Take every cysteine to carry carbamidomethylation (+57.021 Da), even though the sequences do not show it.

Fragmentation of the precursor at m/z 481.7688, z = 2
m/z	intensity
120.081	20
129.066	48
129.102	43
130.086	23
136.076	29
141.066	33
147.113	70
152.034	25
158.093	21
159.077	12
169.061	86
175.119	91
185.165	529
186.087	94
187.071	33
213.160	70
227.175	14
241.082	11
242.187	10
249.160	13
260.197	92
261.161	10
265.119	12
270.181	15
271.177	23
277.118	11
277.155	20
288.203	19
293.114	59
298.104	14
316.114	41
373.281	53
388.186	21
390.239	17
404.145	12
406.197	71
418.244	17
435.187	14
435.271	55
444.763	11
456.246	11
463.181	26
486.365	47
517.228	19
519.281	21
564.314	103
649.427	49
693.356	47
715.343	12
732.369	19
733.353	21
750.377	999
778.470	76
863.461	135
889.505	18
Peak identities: 175.12 (y1 +R) | 288.20 (y2 +I) | 435.27 (y3 +F) | 564.31 (y4 +E) | 693.36 (y5 +E) | 750.38 (y6 +G) | 863.46 (y7 +L) | 213.16 (b2 +VL) | 270.18 (b3 +G) | 158.09 (y1-NH3) | 271.18 (y2-NH3) | 418.24 (y3-NH3) | 732.37 (y6-H2O) | 733.35 (y6-NH3) | 185.17 (a2) | 242.19 (a3) | 159.08 (internal GE-CO) | 169.06 (internal GE-H2O) | 187.07 (internal GE) | 261.16 (internal FI) | 277.12 (internal EF) | 298.10 (internal GEE-H2O) | 316.11 (internal GEE) | 463.18 (internal GEEF) | 120.08 (immonium F)
Match: VLGEEFIR, probability 99%
Calculated monoisotopic mass: 961.5233 Da; Precursor error: -0.2 ppm; Share of listed intensity explained: 70%; Cleavages seen: 7 of 7; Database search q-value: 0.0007; Measured neutral mass: 961.523 Da

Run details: Cleavage enzyme: trypsin. Run on Orbitrap Exploris 480, fragmented with HCD.